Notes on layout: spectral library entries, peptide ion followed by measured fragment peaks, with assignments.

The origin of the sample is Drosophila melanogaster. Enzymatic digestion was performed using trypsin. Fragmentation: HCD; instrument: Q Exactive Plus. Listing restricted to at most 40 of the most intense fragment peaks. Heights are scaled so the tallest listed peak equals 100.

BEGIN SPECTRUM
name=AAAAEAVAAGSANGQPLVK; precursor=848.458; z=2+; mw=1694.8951
#mass	Relative intensity %	annotation
1112.608	100	y12+
970.532	99	y10+
456.318	89	y4+
1041.569	70	y11+
485.236	57	b6+
584.305	49	b7+
655.341	45	b8+
1211.676	30	y13+
414.199	30	b5+
513.268	30
913.511	28	y9+
214.119	21	b3+
1282.714	19	y14+
556.275	19
726.379	18	b9+
272.124	18	internal AAE
343.161	18	internal AAAE
1265.618	16
826.478	16	y8+
285.156	16	b4+
755.442	16	y7+
816.423	14
216.135	14
147.113	13	y1+
1001.401	13
129.103	12	y1-H2O+
396.188	12	b5-H2O+
246.182	12	y2+
539.283	12
641.399	11	y6+
440.215	11
566.293	10	b7-H2O+
627.305	10
356.193	10
455.261	10
457.240	9	a6+
175.119	9
468.248	9
143.082	8	b2+
508.772	8
END SPECTRUM
Confidence: 99%

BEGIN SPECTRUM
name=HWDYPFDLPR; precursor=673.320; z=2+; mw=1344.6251
#mass	Relative intensity %	annotation
110.072	100	Imm-H
210.088	77
1022.494	55	y8+
324.146	50	b2+
1021.413	42
296.151	40	a2+
907.468	39	y7+
1208.574	37	y9+
892.370	34
385.256	34	y3+
744.405	32	y6+
120.081	31	Imm-F
129.103	27
295.177	23
278.151	20
136.076	20	Imm-Y
323.172	19
717.371	17
642.274	15
805.336	15
439.173	14	b3+
175.119	13	y1+
201.124	13
1071.453	12
421.163	11	b3-H2O+
961.383	11	b7+
1071.591	11
602.235	11	b4+
147.113	11
137.117	11
272.172	10	y2+
159.092	10	Imm-W
143.118	10
182.093	10
101.072	9
830.456	9
1023.399	9
187.144	9
215.139	9
138.066	9
END SPECTRUM
Confidence: 99%

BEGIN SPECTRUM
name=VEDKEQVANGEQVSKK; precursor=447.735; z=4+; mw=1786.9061
#mass	Relative intensity %	annotation
361.026	100
341.236	33
439.296	30
681.464	28
431.087	26
360.029	21
359.029	21
557.617	12
215.139	12
129.102	11	y1-H2O+
187.144	11
201.124	10	a2+
573.317	9
396.751	9
710.393	9
167.056	8
159.077	8
461.309	8	y4+
362.240	7	y3+
520.606	7	y14+++
187.072	7
889.476	7	y8+
252.180	6
581.351	6
137.116	6
775.431	5	y7+
589.367	5	y5+
343.015	5
229.119	5	b2+
234.169	5
480.760	5	y9++
149.023	5
235.093	4
391.759	4
445.240	4	y8++
563.621	4	y15+++
551.942	4
612.264	4
149.044	4
711.334	4	b6-H2O+
END SPECTRUM
Confidence: 99%